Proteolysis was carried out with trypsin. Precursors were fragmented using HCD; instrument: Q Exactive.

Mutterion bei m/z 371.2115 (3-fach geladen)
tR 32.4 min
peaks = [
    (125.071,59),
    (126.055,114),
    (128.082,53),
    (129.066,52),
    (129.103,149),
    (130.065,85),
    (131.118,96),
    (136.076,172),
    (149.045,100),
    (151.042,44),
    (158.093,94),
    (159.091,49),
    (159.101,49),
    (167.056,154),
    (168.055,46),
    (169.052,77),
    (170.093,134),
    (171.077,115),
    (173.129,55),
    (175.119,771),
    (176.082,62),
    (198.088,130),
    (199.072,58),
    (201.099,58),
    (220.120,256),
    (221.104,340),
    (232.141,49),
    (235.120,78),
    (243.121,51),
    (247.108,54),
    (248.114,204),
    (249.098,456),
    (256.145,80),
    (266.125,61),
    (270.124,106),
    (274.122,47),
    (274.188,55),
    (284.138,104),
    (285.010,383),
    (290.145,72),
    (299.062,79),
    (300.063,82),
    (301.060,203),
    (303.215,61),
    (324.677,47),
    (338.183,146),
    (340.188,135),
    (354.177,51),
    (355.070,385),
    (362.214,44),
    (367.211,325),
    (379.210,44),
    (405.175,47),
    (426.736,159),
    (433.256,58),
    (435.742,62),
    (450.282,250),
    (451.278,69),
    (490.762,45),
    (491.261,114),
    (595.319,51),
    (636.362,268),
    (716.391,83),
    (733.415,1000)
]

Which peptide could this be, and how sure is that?
1. IQHPWFKR [0.99]

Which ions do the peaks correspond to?
y1 = 175.119, y2 = 303.215, y3 = 450.282, y4 = 636.362, y5 = 733.415, y5^2 = 367.211, y6^2 = 435.742, b3 = 379.210, y1-NH3 = 158.093, y3-NH3 = 433.256, y5-NH3 = 716.391, y7-NH3^2 = 491.261, immonium W = 159.091